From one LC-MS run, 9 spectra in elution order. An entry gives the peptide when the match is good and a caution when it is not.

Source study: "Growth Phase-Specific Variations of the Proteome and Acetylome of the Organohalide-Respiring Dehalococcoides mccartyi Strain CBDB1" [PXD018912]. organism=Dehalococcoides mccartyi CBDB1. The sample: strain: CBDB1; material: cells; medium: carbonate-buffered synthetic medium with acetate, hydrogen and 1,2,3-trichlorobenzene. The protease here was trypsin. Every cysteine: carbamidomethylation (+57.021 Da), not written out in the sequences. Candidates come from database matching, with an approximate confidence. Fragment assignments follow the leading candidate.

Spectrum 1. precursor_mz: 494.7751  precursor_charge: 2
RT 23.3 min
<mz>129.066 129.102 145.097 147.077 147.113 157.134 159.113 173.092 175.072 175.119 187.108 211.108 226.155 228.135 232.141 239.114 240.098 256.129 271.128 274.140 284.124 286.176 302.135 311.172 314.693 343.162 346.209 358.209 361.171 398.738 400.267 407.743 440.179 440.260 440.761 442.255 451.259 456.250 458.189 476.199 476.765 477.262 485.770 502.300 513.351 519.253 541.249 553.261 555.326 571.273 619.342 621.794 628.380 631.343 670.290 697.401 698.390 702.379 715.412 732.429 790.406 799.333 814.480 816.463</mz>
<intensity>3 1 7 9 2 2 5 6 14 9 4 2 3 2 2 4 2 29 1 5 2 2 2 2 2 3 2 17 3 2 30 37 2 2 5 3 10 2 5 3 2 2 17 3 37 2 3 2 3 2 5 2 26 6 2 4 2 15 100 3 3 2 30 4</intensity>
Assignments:
147.113  y1 +K
619.342  y6
732.429  y7 +L
129.102  y1-H2O
715.412  y7-NH3
358.209  y7-NH3^2
239.114  b2-H2O
240.098  b2-NH3
485.770  precursor-H2O^2
Interpretation: QQLGSLSQK
Match probability: 0.30
Next best: TAIAEGVAQK at M+1 (0.15)
Another sequence also explains some of the peaks.
Neutral mass: 987.536 Da

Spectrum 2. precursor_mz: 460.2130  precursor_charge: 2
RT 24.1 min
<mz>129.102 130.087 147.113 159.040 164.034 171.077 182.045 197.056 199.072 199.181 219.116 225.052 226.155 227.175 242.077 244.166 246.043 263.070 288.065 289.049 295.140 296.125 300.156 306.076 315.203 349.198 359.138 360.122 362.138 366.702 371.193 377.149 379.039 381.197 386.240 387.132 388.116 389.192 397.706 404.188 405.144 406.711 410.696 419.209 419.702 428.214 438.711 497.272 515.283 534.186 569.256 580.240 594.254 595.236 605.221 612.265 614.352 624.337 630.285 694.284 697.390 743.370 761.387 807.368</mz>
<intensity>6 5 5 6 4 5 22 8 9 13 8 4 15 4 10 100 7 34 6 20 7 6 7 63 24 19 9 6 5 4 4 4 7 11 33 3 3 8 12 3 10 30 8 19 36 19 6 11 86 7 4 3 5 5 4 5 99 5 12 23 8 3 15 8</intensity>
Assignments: no ion series assigned
Interpretation: no peptide assigned
Neutral mass: 918.411 Da

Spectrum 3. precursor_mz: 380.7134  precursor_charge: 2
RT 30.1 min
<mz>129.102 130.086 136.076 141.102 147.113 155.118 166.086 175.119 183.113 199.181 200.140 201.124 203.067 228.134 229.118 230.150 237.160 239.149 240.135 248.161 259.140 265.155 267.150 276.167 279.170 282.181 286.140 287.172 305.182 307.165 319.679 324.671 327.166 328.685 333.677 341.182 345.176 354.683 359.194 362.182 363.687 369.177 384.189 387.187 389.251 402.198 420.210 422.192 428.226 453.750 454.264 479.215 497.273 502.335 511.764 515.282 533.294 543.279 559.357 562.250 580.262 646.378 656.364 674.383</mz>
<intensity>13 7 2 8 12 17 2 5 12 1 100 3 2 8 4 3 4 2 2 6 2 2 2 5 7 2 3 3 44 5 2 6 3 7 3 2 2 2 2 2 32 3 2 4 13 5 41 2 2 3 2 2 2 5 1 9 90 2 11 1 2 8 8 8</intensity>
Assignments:
147.113  y1 +K
248.161  y2 +T
305.182  y3 +G
420.210  y4 +D
533.294  y5 +L
267.150  y5^2
646.378  y6 +I
228.134  b2 +NI
129.102  y1-H2O
130.086  y1-NH3
230.150  y2-H2O
287.172  y3-H2O
402.198  y4-H2O
515.282  y5-H2O
200.140  a2
201.124  internal-LD-CO
229.118  internal-LD
286.140  internal-LDG
387.187  internal-LDGT
Interpretation: NILDGTK
Match probability: 0.98
From protein: Vitamin B12-dependent ribonucleotide reductase (nrdA, A0A916KLQ9) | Neutral mass: 759.412 Da

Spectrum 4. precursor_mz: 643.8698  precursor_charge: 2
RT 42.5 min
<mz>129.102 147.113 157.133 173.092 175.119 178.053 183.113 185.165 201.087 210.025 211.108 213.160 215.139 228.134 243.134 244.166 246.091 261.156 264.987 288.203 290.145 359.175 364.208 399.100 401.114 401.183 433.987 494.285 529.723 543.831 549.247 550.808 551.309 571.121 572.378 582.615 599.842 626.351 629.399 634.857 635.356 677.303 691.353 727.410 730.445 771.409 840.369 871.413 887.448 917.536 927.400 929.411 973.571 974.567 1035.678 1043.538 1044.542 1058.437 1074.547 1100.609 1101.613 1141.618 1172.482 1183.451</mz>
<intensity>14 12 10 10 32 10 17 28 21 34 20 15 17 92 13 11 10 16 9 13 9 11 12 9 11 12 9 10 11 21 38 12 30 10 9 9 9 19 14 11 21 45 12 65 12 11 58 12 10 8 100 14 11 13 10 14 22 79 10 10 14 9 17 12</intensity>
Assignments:
147.113  y1 +K
261.156  y2 +N
629.399  y6
730.445  y7 +T
973.571  y9 +DK
543.831  y10^2 +L
201.087  b2 +AE
129.102  y1-H2O
599.842  y11-NH3^2
173.092  a2
635.356  precursor-NH3^2
974.567  y9 iso1
Interpretation: AELDKTILAANK
Match probability: 0.90
From protein: Methyl-accepting transducer domain-containing protein (cbdbA727, A0A916NZ72) | Neutral mass: 1285.725 Da
Another precursor seems to contribute: LNMSYQCVDR (2+, m/z 643.29): y1 175.119, b2 228.134, y2 290.145, b3 359.175, y4 549.247, y5 677.303, y6 840.369, y7 927.400, y8 1058.437, y9 1172.482

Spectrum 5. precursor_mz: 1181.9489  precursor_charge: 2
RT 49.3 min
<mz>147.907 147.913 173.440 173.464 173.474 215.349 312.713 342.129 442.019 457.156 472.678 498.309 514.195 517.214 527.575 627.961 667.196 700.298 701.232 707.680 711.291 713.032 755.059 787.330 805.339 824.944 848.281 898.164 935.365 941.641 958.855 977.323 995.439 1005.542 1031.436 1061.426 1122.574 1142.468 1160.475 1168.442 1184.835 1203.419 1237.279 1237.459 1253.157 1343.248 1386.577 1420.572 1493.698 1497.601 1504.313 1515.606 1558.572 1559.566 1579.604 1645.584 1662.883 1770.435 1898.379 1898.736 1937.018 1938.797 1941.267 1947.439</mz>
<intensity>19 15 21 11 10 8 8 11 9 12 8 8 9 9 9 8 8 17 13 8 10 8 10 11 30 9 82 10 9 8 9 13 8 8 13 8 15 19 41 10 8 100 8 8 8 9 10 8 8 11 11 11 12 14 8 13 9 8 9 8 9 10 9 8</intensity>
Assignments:
848.281  y7
977.323  y8 +E
1203.419  y10 +PE
1558.572  y13 +PEE
1645.584  y14 +S
805.339  b8
1031.436  b10 +PE
1160.475  b11 +E
1386.577  b13 +PE
1515.606  b14 +E
514.195  b5-H2O
700.298  b7-H2O
787.330  b8-H2O
1142.468  b11-H2O
1497.601  b14-H2O
342.129  internal-EPD
457.156  internal-PDED
701.232  internal-PDEDDE
1559.566  y13 iso1
Interpretation: M(+15.99)PASESVSPEEPEEPDEDDEE
Match probability: 0.90
From protein: Uncharacterized protein (cbdbB11, A0A916KLU4) | Neutral mass: 2361.883 Da

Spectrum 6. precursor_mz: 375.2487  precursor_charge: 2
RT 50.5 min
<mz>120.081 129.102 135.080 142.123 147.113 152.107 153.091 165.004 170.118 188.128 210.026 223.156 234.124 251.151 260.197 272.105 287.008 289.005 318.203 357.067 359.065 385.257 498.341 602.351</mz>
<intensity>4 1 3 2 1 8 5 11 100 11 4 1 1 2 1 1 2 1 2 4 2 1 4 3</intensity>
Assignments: no ion series assigned
Interpretation: none found
Neutral mass: 748.483 Da

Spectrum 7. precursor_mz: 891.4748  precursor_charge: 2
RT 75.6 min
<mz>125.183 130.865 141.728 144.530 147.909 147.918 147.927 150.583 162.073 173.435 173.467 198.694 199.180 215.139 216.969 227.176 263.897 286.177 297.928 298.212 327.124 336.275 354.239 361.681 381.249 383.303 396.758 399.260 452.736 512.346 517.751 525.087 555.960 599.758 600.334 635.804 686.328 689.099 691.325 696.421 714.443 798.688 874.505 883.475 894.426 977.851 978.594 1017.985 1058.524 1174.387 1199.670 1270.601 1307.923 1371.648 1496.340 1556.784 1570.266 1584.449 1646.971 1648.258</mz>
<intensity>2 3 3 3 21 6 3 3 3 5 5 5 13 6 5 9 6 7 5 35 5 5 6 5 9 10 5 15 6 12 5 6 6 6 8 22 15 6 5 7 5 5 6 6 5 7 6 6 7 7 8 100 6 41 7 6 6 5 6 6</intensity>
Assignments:
1058.524  y10
1270.601  y12 +PD
635.804  y12^2
1371.648  y13 +T
686.328  y13^2
227.176  b2 +LL
298.212  b3 +A
512.346  b5 +IT
199.180  a2
215.139  internal-IT
286.177  internal-AIT
399.260  internal-LAIT
Interpretation: LLAITPDAENLAEQAGR
Match probability: 0.80
Neutral mass: 1780.935 Da

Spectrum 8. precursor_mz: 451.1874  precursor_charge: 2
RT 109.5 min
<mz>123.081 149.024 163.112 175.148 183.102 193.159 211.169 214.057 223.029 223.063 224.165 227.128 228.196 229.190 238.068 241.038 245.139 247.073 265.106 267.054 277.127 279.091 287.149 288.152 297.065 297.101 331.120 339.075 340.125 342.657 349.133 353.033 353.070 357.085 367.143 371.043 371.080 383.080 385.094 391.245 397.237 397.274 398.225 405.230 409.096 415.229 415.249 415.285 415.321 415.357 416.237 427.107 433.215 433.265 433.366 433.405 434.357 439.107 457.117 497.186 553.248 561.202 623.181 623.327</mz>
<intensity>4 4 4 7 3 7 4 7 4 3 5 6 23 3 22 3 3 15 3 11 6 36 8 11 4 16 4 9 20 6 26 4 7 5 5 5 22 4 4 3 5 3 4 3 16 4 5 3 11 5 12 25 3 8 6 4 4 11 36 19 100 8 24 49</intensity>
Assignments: no ion series assigned
Interpretation: not identified
Neutral mass: 900.360 Da

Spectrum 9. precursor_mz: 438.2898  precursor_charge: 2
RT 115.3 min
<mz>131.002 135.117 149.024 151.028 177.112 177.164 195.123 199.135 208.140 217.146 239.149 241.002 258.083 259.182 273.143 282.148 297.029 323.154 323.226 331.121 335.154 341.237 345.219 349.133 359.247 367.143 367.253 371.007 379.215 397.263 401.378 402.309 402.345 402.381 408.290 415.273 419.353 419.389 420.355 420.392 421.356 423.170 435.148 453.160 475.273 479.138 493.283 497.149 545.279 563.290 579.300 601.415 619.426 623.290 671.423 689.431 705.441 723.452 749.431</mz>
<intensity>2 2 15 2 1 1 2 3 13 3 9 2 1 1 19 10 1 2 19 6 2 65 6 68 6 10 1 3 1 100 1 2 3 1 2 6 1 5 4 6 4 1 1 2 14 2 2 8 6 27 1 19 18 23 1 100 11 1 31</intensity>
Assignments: no ion series assigned
Interpretation: no reliable match
Neutral mass: 874.565 Da